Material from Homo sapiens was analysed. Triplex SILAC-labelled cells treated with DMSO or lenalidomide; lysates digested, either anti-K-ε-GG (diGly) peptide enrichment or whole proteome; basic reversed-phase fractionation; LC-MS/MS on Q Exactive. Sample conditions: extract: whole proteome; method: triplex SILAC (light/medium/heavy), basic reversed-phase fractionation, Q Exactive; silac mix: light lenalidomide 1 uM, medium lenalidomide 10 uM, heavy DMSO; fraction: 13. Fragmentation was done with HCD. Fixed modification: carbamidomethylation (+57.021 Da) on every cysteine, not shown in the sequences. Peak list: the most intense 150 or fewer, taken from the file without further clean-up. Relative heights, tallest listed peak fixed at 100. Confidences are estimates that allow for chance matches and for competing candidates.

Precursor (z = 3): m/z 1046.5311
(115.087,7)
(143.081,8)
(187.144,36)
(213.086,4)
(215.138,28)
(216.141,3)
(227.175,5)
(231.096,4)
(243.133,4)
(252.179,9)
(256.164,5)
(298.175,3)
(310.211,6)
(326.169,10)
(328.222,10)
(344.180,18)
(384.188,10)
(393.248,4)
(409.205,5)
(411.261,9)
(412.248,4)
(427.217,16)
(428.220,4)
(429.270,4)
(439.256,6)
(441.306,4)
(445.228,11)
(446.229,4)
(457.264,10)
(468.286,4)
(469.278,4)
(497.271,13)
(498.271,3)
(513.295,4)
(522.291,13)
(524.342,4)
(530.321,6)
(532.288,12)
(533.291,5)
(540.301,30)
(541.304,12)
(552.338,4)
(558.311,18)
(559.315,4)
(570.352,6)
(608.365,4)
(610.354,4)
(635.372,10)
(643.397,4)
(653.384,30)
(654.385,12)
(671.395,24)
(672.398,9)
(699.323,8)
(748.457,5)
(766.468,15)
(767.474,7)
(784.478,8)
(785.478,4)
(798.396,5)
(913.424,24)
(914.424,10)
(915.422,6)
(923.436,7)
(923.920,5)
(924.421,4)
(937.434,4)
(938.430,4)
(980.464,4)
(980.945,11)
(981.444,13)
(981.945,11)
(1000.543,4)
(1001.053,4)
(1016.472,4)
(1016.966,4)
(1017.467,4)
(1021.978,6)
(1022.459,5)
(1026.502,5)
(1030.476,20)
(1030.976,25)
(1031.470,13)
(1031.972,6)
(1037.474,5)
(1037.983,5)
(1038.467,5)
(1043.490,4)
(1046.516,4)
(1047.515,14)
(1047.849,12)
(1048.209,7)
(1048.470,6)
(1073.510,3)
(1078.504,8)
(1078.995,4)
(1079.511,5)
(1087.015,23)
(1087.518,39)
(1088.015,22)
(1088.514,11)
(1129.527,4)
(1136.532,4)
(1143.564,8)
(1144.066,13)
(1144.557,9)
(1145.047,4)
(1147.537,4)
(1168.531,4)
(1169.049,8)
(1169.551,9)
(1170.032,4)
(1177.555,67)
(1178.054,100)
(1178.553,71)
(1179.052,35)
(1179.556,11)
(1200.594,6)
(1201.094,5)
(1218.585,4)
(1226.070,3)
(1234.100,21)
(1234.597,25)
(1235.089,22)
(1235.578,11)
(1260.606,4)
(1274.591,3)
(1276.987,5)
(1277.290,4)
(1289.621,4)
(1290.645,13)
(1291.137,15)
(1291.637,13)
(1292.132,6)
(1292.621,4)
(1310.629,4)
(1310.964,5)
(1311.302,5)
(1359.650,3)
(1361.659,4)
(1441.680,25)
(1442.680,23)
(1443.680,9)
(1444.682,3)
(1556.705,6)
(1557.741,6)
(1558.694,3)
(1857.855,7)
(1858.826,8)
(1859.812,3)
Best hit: TLETLLLPTANISDVDPAHAQHYQDVLY
Confidence: 90%
PTMs: none
Calculated mass: 3136.5717 Da
Explained intensity: 56%
Protein: Ras GTPase-activating-like protein IQGAP2 (IQGAP2, Q13576)
Protein's organism: Homo sapiens
Residues whose order the peaks leave open: T1-L2, P8-T9, A10-V15, P17-H19, A20-Q21, H22-Y28
Annotation: 937.434 y7; 1136.532 y9; 1441.680 y12; 1556.705 y13; 1078.504 y19^2; 1177.555 y21^2; 1234.100 y22^2; 1290.645 y23^2; 215.138 b2; 344.180 b3; 445.228 b4; 558.311 b5; 671.395 b6; 784.478 b7; 1048.470 y8-NH3; 1169.049 y21-NH3^2; 326.169 b3-H2O; 427.217 b4-H2O; 540.301 b5-H2O; 653.384 b6-H2O; 766.468 b7-H2O; 187.144 a2; 643.397 a6; 213.086 DP internal; 227.175 LL internal; 231.096 ET internal; 243.133 LE internal; 310.211 TLL-H2O internal; 328.222 TLL internal; 384.188 PTAN internal; 441.306 TLLL internal; 457.264 LETL internal; 497.271 PTANI internal; 216.141 b2+i; 428.220 b4-H2O+i; 446.229 b4+i; 498.271 PTANI internal+i; 541.304 b5-H2O+i; 559.315 b5+i; 654.385 b6-H2O+i; 672.398 b6+i; 767.474 b7-H2O+i; 785.478 b7+i; 938.430 y7+i; 1169.551 y21-NH3^2+i; 1178.054 y21^2+i; 1178.553 y21^2+2i; 1179.052 y21^2+3i; 1234.597 y22^2+i; 1235.089 y22^2+2i; 1291.137 y23^2+i; 1291.637 y23^2+2i; 1292.132 y23^2+3i; 1442.680 y12+i; 1443.680 y12+2i; 1444.682 y12+3i